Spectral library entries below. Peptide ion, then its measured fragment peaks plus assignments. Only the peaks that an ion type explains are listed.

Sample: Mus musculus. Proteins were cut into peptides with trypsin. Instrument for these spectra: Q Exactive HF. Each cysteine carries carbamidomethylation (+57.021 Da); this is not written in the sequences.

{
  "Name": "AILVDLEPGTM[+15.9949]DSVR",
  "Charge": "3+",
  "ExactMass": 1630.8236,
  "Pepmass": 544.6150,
  "mz": [102.055,127.087,155.081,157.134,175.119,185.128,185.165,187.107,201.123,213.160,215.102,215.139,229.118,243.134,274.186,298.212,328.187,340.151,353.663,358.160,361.219,382.174,397.280,407.705,430.700,439.705,441.270,457.228,476.247,512.307,559.281,623.283,625.392,660.330,717.349,724.326,763.336,781.350,814.406,860.392,878.404,943.442],
  "int": [0.23,0.03,0.04,0.92,0.09,0.60,0.32,0.02,0.29,0.10,0.09,0.04,0.22,0.08,0.02,0.28,0.41,0.02,0.03,0.15,0.18,0.04,0.04,0.10,0.37,1.00,0.04,0.08,0.14,0.09,0.10,0.12,0.03,0.03,0.13,0.09,0.03,0.20,0.44,0.23,0.62,0.02],
  "annotation": ["immonium E","int(PG-CO)","int(PG)","a2","y1","b2","int(LV-CO)","int(SV)","int(DL-CO)","int(LV)","int(VD)","int(LE-CO)","int(DL)","int(LE)","y2","b3","int(LVD)","int(DLE-H2O)","y6-H2O^2","int(DLE)","y3","y7-H2O^2","b4","y8-CH4SO^2","y8-H2O^2","y8^2","int(ILVD)","int(VDLE)","y4","b5","y5-CH4SO","y5","b6","y6-CH4SO","y7-CH4SO","y6","y7-H2O","y7","y8-CH4SO","y8-H2O","y8","y9-CH4SO"]
}
Confidence: high, 99%